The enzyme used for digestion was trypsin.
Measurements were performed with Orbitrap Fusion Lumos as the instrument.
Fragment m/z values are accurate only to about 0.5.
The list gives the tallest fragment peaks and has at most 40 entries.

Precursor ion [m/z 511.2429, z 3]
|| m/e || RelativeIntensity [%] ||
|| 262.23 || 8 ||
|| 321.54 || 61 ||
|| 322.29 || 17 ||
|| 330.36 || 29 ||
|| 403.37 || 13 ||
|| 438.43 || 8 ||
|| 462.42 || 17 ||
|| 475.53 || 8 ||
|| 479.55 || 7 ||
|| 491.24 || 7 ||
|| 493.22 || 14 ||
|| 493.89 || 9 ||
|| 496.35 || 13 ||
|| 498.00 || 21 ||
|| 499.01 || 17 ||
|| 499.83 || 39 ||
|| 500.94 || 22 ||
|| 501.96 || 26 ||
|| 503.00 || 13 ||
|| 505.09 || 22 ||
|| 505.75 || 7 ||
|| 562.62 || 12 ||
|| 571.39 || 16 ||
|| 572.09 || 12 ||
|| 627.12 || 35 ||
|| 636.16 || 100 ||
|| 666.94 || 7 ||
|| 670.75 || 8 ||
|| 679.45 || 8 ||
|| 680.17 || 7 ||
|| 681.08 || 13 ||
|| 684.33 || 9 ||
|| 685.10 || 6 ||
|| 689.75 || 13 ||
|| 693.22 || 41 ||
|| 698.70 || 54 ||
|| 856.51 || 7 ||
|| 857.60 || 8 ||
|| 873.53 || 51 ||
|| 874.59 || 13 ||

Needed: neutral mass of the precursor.
1530.707 Da, obtained as 3 × (m/z − 1.00728).

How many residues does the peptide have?
It contains 12 residues.

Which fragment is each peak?
262.23: b2 | 330.36: y5++ | 403.37: y3 | 438.43: y7++ | 462.42: y11+++ | 498.00: y8-H2O++ | 571.39: y9++ | 636.16: y10++ | 679.45: b11++ | 693.22: y11++ | 873.53: b7 | 874.59: b7 iso1

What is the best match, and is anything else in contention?
1. FNEEHTDQKLDR (confidence 0.99)

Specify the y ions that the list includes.
y3, y5, y7, y9, y10 and y11.

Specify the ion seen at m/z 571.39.
What appears at m/z 571.39 is y9++, namely the last 9 residues (EHTDQKLDR), charge 2+.

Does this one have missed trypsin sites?
1, after K9.

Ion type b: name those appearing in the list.
b2, b7 and b11.